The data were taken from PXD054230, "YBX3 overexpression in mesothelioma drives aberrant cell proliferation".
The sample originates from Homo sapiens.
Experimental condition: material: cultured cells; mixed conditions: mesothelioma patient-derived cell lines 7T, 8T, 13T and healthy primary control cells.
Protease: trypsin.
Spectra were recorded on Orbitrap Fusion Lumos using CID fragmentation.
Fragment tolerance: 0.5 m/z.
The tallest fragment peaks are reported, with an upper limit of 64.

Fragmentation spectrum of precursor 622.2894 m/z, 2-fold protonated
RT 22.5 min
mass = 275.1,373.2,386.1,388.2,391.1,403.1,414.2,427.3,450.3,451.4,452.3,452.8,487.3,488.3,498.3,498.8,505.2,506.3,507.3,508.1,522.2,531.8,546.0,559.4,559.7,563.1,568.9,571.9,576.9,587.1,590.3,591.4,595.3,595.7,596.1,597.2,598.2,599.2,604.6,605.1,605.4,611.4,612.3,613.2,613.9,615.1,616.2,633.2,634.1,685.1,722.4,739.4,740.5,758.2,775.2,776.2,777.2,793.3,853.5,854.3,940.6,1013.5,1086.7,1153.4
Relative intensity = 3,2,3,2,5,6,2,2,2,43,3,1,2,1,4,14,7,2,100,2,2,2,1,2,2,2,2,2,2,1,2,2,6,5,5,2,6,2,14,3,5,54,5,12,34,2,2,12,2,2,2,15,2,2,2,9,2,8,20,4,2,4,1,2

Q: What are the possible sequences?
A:
* TEC[Carbamidomethyl]NQC[Carbamidomethyl]K[TMTpro] - 0.99

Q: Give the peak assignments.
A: y1 (451.4); y2 (611.4); y3 (739.4); y4 (853.5); y5 (1013.5); y5(2+) (507.3); y6(2+) (571.9); b3 (391.1); b4 (505.2); b5 (633.2); b6 (793.3); y3-NH3 (722.4); b5-NH3 (616.2); b6-NH3 (776.2); precursor-H2O(2+) (613.2); y1 isotope (452.3); b4 isotope (506.3); y2 isotope (612.3); b5 isotope (634.1); y3 isotope (740.5); b6-NH3 isotope (777.2); y4 isotope (854.3)